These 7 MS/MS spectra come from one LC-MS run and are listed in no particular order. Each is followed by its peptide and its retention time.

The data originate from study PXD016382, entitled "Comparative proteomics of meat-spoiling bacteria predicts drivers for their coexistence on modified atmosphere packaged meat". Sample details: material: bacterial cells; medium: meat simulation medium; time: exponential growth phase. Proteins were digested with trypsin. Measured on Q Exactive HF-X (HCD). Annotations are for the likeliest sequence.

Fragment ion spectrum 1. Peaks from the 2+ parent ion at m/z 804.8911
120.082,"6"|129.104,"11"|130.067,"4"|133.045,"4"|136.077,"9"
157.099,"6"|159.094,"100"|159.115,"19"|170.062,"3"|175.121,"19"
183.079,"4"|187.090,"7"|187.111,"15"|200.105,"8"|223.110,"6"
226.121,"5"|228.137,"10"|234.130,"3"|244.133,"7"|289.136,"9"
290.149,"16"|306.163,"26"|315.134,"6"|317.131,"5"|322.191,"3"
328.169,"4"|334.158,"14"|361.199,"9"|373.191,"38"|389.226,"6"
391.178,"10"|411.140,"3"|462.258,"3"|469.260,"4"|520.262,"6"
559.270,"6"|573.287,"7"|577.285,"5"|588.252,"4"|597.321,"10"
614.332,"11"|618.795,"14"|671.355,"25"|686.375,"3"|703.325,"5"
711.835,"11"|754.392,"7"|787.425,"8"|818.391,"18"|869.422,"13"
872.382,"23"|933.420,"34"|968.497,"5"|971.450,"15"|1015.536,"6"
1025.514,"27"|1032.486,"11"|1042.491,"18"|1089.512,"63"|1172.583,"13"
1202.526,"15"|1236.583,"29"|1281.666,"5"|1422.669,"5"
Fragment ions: 175.12 y1; 290.15 y2; 614.33 y5; 671.36 y6; 818.39 y7; 933.42 y8; 1032.49 y9; 1089.51 y10; 1236.58 y11; 618.80 y11^2; 1422.67 y12; 711.84 y12^2; 187.11 b2; 373.19 b3; 520.26 b4; 577.29 b5; 754.39 y7-CH4SO; 869.42 y8-CH4SO; 968.50 y9-CH4SO; 1025.51 y10-CH4SO; 1172.58 y11-CH4SO; 703.33 y12-NH3^2; 559.27 b5-H2O; 159.12 a2; 129.10 internal GV-CO; 157.10 internal GV; 226.12 internal PQ; 228.14 internal QV; 306.16 internal WF-CO; 334.16 internal WF; 391.18 internal WFG; 120.08 F immonium; 159.09 W immonium
First choice: SVWFGVDM(+15.99)GPQVDR - confident, 99%
RT (min): 51.2

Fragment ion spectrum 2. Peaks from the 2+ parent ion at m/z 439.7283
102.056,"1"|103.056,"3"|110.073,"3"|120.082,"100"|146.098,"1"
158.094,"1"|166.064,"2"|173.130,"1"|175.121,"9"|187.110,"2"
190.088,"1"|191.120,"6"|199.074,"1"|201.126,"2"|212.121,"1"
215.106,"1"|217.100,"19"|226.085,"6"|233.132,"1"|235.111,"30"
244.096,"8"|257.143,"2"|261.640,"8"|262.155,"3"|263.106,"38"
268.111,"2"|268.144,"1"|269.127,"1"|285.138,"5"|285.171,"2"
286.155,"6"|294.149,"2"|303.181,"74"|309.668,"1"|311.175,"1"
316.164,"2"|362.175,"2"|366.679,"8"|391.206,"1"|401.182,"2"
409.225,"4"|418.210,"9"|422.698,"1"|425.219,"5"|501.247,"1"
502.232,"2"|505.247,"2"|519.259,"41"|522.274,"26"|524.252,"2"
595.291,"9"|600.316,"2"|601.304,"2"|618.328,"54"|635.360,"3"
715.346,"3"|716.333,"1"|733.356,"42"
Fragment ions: 175.12 y1; 262.16 y2; 425.22 y3; 522.27 y4; 261.64 y4^2; 635.36 y5; 244.10 b2; 158.09 y1-NH3; 505.25 y4-NH3; 618.33 y5-NH3; 309.67 y5-NH3^2; 226.09 b2-H2O; 102.06 a1
First choice: ENLPYSR - confident, 99%
Another precursor seems to contribute: FDVTDQR (2+, m/z 440.72): 263.11 b2; 303.18 y2; 362.18 b3; 418.21 y3; 519.26 y4; 733.36 y6
RT (min): 31.8

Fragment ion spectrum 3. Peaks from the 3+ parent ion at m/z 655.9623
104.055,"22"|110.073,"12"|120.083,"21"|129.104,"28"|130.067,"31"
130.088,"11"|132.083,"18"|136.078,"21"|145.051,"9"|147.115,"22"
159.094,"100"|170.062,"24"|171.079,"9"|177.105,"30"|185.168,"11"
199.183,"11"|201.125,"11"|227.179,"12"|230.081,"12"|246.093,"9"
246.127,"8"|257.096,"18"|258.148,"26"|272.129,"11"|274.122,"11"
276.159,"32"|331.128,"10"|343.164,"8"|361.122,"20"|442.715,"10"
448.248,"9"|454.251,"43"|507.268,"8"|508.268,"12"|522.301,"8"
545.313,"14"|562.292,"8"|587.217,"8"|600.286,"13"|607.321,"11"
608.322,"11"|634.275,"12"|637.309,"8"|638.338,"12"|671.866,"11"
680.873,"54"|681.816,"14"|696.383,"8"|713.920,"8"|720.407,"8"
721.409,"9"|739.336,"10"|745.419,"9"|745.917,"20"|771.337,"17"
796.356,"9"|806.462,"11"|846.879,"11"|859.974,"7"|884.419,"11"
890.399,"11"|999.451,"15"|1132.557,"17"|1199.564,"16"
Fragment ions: 147.12 y1; 276.16 y2; 634.28 y5; 771.34 y6; 884.42 y7; 442.72 y7^2; 999.45 y8; 1199.56 y10; 600.29 y10^2; 681.82 y11^2; 739.34 y12^2; 796.36 y13^2; 846.88 y14^2; 890.40 y15^2; 274.12 b2; 129.10 y1-H2O; 130.09 y1-NH3; 258.15 y2-H2O; 587.22 b5-NH3; 246.13 a2; 201.13 internal SL; 230.08 internal ND; 331.13 internal TND; 110.07 H immonium; 136.08 Y immonium; 159.09 W immonium
First choice: WSTNDYSLDLHQDDEK - confident, 99%
RT (min): 44.0

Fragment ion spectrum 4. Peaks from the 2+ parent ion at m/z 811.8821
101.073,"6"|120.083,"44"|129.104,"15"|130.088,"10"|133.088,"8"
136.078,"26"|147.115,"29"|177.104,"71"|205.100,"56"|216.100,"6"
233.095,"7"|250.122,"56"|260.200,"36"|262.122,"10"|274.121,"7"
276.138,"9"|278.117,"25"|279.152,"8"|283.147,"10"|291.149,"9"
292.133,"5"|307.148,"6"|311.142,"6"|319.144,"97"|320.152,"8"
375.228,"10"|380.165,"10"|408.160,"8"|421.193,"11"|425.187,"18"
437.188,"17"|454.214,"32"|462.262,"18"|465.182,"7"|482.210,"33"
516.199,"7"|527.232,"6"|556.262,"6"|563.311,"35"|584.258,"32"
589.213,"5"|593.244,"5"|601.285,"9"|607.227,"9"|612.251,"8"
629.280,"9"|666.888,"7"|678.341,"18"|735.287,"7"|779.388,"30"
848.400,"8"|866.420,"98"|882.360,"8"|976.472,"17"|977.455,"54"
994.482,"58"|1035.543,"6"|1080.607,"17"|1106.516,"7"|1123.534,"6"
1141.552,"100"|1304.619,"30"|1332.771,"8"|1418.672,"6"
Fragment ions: 147.12 y1; 260.20 y2; 375.23 y3; 462.26 y4; 563.31 y5; 678.34 y6; 779.39 y7; 866.42 y8; 994.48 y9; 1141.55 y10; 1304.62 y11; 1418.67 y12; 205.10 b2; 319.14 b3; 482.21 b4; 629.28 b5; 129.10 y1-H2O; 130.09 y1-NH3; 976.47 y9-H2O; 977.46 y9-NH3; 1123.53 y10-H2O; 465.18 b4-NH3; 612.25 b5-NH3; 177.10 a2; 291.15 a3; 454.21 a4; 601.29 a5; 216.10 internal QS; 250.12 internal NY-CO; 262.12 internal FN; 276.14 internal FQ; 278.12 internal NY; 283.15 internal YF-CO; 311.14 internal YF; 425.19 internal FNY; 101.07 Q immonium; 120.08 F immonium; 136.08 Y immonium
First choice: GFNYFQSTDTSDIK - confident, 99%
RT (min): 46.8

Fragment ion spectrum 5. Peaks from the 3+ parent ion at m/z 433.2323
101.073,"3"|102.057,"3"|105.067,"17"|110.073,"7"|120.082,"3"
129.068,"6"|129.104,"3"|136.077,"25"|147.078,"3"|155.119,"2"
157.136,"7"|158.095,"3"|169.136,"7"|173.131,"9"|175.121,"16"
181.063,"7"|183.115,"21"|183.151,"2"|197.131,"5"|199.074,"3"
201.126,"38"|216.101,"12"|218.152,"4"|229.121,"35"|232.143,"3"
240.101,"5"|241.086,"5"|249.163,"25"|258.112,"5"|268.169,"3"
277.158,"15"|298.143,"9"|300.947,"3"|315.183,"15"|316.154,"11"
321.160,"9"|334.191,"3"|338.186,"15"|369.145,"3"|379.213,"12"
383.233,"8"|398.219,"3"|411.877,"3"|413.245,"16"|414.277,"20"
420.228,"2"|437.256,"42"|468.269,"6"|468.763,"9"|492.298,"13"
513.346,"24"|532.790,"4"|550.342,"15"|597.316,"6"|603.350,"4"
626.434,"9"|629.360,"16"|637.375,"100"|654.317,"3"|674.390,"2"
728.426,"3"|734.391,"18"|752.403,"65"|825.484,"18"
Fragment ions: 175.12 y1; 232.14 y2; 379.21 y3; 492.30 y4; 629.36 y5; 315.18 y5^2; 728.43 y6; 825.48 y7; 413.25 y7^2; 216.10 b2; 158.10 y1-NH3; 468.76 y8-NH3^2; 532.79 y9-H2O^2; 597.32 y10-NH3^2; 199.07 b2-NH3; 334.19 internal PVH; 101.07 Q immonium; 102.06 E immonium; 110.07 H immonium; 120.08 F immonium
First choice: SQEQPVHIFGR - confident, 99%
Another precursor seems to contribute: LDSLVYR (2+, m/z 433.25): 229.12 b2; 316.15 b3; 338.19 y2; 437.26 y3; 550.34 y4; 637.38 y5; 752.40 y6
RT (min): 39.5

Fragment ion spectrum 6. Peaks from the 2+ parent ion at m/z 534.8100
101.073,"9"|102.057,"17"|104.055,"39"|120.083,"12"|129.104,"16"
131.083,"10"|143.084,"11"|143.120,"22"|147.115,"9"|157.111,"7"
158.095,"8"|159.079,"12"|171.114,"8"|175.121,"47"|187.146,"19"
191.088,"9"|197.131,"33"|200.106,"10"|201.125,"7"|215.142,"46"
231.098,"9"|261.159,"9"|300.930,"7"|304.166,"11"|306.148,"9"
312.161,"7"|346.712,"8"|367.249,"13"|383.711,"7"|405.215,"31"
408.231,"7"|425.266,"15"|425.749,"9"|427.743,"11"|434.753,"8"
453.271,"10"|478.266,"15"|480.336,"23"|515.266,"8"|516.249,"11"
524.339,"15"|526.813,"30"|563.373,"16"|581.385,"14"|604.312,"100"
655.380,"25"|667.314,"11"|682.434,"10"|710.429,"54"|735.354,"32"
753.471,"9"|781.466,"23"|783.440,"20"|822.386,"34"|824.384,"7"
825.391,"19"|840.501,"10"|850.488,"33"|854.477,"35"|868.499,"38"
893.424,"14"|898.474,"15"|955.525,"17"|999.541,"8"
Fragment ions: 175.12 y1; 425.27 y3; 524.34 y4; 655.38 y5; 783.44 y6; 854.48 y7; 427.74 y7^2; 955.53 y8; 478.27 y8^2; 215.14 b2; 157.11 y1-H2O; 158.10 y1-NH3; 383.71 y6-NH3^2; 197.13 b2-H2O; 187.15 a2; 101.07 Q immonium; 104.06 M immonium
First choice: ITAQMVHIR - confident, 99%
Another precursor seems to contribute: RPIITEASMAQTER (3+, m/z 534.95): 304.17 y2; 367.25 b3; 405.22 y3; 480.34 b4; 581.39 b5; 604.31 y5; 710.43 b6; 735.35 y6; 781.47 b7; 822.39 y7; 868.50 b8; 893.42 y8; 999.54 b9
RT (min): 36.9

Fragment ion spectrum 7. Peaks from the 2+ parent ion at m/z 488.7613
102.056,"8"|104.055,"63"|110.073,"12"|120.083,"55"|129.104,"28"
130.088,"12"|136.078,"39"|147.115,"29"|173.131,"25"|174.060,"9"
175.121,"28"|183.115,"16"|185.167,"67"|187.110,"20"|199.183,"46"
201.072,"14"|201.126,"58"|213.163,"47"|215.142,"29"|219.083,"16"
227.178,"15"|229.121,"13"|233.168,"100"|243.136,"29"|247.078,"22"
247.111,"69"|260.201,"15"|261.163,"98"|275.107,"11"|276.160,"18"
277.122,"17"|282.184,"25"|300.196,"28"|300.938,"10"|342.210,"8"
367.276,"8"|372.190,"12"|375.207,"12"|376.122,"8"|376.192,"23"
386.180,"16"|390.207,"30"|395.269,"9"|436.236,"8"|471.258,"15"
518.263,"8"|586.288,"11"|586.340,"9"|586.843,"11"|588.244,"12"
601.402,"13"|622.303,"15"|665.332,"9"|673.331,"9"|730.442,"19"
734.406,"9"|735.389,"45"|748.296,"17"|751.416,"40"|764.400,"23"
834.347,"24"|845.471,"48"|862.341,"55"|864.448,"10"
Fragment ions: 147.12 y1; 260.20 y2; 601.40 y5; 730.44 y6; 845.47 y7; 247.08 b2; 376.12 b3; 129.10 y1-H2O; 130.09 y1-NH3; 219.08 a2; 102.06 E immonium; 104.06 M immonium
First choice: MDEIEVIK - confident, 99%
RT (min): 44.0